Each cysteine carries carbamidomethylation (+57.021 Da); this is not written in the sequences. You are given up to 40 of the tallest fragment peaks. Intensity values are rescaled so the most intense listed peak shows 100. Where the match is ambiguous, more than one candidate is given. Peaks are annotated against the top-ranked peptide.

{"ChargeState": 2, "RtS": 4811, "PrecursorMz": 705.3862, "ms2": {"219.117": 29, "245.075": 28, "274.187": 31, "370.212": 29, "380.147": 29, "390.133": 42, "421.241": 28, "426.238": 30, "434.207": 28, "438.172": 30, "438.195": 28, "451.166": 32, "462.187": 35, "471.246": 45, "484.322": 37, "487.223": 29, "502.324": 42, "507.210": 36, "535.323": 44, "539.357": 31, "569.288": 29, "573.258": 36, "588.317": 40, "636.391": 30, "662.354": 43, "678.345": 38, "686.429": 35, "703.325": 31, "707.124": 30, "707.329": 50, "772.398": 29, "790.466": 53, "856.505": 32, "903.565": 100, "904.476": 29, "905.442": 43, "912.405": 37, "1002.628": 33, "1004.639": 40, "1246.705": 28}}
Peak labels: 535.323 is y5, 903.565 is y9, 1002.628 is y10 +V, 1246.705 is y12 +N[Deamidated]E, 507.210 is b4, 390.133 is b3-H2O, 380.147 is a3
Suggested sequence: YN[Deamidated]EVLAAILAFGK - 0.60 / anything else - 0.40
Neutral mass: 1408.758 Da

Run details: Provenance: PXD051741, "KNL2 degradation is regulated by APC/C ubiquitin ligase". The sample originates from Arabidopsis thaliana. Sample conditions: extract: IgG bead affinity purification, in-gel tryptic digest. For digestion, trypsin was used. Spectra were acquired on maXis.